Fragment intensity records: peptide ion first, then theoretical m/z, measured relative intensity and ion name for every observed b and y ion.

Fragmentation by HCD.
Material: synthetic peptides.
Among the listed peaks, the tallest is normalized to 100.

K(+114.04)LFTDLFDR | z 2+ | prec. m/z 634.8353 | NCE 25
175.119/7 y1
290.146/4 y2
356.229/34 b2
437.214/7 y3
503.298/19 b3
550.298/11 y4
604.345/4 b4
665.325/11 y5
719.372/6 b5
766.373/31 y6
832.456/5 b6
913.441/100 y7
979.525/3 b7
1026.526/13 y8
1094.552/5 b8

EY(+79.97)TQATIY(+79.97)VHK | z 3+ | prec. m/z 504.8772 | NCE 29
147.113/28 y1
284.172/29 y2
370.181/13 y5++
373.080/6 b2
383.240/19 y3
420.704/11 y6++
602.186/16 b4
626.270/100 y4
673.223/16 b5
739.354/60 y5
840.402/30 y6

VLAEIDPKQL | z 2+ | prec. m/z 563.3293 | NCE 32
132.102/2 y1
213.160/57 b2
260.160/13 y2
284.197/11 b3
388.255/9 y3
413.239/10 b4
485.308/100 y4
600.335/13 y5
641.350/4 b6
713.419/11 y6
842.462/17 y7
913.499/46 y8
1026.583/7 y9

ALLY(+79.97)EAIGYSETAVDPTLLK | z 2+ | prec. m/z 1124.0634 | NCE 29
147.113/3 y1
185.128/13 b2
260.197/4 y2
298.213/13 b3
541.242/17 b4
571.381/82 y5
670.285/27 b5
686.408/27 y6
741.322/49 b6
854.406/24 b7
856.514/5 y8
911.427/6 b8
957.562/14 y9
1086.604/6 y10
1173.636/46 y11
1336.699/23 y12
1393.721/100 y13
1506.805/20 y14
1577.842/13 y15

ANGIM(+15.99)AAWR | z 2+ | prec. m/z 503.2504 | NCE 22
175.119/3 y1
186.087/8 b2
243.109/5 b3
325.658/2 y5++
361.198/5 y2
382.200/2 y6++
410.710/6 y7++
432.235/5 y3
467.732/7 y8++
503.272/100 y4
650.308/30 y5
763.392/3 y6
820.413/14 y7

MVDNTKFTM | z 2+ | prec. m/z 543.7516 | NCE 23
150.058/20 y1
231.116/47 b2
251.106/14 y2
346.143/9 b3
398.174/3 y3
469.226/11 b8++
478.231/4 y8++
526.269/6 y4
561.234/5 b5
627.317/7 y5
689.329/5 b6
741.360/11 y6
836.397/14 b7
856.387/100 y7
937.445/20 b8
955.455/19 y8

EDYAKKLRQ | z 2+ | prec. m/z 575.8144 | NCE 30
147.076/64 y1
245.077/19 b2
303.178/13 y2
336.729/10 y5++
372.248/16 y6++
408.140/23 b3
416.262/29 y3
453.780/100 y7++
502.780/41 b8++
511.293/36 y8++
544.357/56 y4
672.452/33 y5
743.489/25 y6
906.552/8 y7

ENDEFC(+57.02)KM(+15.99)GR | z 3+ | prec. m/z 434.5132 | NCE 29
175.119/9 y1
232.140/44 y2
254.139/40 y4++
334.154/86 y5++
359.120/3 b3
379.176/54 y3
407.689/100 y6++
472.210/25 y7++
507.271/39 y4
529.723/65 y8++
586.745/18 y9++
667.301/24 y5
814.370/11 y6